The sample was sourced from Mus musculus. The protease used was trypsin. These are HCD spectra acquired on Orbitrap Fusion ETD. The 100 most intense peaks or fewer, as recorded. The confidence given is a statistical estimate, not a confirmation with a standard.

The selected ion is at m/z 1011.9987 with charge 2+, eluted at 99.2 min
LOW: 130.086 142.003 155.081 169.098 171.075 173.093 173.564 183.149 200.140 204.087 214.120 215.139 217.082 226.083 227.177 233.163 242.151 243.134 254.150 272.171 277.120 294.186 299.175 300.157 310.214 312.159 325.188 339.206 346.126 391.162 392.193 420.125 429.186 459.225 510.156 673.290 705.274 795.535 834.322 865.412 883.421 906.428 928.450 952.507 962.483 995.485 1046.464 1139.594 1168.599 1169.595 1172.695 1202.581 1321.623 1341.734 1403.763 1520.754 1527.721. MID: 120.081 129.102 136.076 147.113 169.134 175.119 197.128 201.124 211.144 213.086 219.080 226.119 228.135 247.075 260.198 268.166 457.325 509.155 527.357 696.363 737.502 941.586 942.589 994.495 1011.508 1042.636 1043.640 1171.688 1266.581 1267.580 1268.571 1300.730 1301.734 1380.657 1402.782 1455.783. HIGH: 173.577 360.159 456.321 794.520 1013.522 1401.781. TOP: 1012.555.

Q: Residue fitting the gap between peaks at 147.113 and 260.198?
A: The observed gap, 113.085, agrees with the residue mass of leucine or isoleucine (L/I), 113.084.

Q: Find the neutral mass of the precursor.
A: 2021.983 Da = 2 × (m/z − 1.00728).

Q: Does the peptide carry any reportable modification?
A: Yes; methylthio (MMTS) blocking on C4.

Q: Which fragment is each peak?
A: 120.081 imm(F), 129.102 y1-H2O+, 130.086 y1-NH3+, 147.113 y1+, 219.080 a2+, 247.075 b2+, 260.198 y2+, 268.166 internal GPL, 310.214 internal PVI, 339.206 internal GPLA, 360.159 b3+, 456.321 y4+, 457.325 y4+ iso1, 509.155 b4+, 510.156 b4+ iso1, 527.357 y5+, 705.274 b6-H2O+, 737.502 y7+, 794.520 y8+, 834.322 b7-H2O+, 941.586 y9+, 942.589 y9+ iso1, 1042.636 y10+, 1043.640 y10+ iso1, 1171.688 y11+, 1172.695 y11+ iso1, 1300.730 y12+, 1301.734 y12+ iso1, 1401.781 y13+, 1402.782 y13+ iso1

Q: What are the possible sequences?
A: DMLC[Methylthio]ITEETFGPLAPVIK [almost certain]

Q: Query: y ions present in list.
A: y1, y2, y4, y5, y7, y8, y9, y10, y11, y12 and y13.

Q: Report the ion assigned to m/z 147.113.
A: Ion y1+ is the peak at m/z 147.113: the last residue (K), charge 1+.